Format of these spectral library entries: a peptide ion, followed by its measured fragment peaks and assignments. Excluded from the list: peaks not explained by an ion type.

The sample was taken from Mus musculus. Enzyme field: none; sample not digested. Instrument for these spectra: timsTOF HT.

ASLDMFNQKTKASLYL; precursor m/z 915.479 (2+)
906.472 (55) [p-H2O++]
849.931 (19) [b(15)++]
836.443 (29) [y(14)++]
795.454 (20) [y(7)+]
768.402 (100) [b(14)++]
759.389 (24) [b(14)-H2O++]
722.391 (26) [y(12)++]
711.862 (32) [b(13)++]
694.413 (36) [y(6)+]
665.306 (18) [b(6)+]
656.865 (26) [y(11)++]
647.286 (32) [b(6)-H2O+]
495.286 (19) [y(4)+]
Probability: 0.99